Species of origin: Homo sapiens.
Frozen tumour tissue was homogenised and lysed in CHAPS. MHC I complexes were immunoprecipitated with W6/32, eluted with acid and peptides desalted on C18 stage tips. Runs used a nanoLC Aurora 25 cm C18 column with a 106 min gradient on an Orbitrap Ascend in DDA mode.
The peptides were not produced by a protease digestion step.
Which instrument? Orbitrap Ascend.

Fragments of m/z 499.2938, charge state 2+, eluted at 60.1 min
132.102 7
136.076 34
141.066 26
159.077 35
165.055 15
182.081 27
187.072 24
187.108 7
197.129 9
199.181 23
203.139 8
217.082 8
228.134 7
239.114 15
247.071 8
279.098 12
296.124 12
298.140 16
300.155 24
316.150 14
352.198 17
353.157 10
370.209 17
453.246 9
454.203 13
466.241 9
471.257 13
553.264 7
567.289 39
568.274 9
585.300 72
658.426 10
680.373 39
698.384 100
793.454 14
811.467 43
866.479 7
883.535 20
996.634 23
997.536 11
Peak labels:
883.535  y8
453.246  b4
228.134  b2
866.479  b8
132.102  y1
Proposed sequence: NLPQGVRTI 45%; else NGLRAVSPAI 20%; else NPQLRSVAL 15%; else anything else 20%
Different peptides fit this precursor.
Precursor neutral mass: 996.573 Da
Another precursor seems to contribute: GEIINTHTL (2+, m/z 499.27): b2 187.072, b3 300.155, y3 370.209, y4 471.257, y5 585.300, y6 698.384, y7 811.467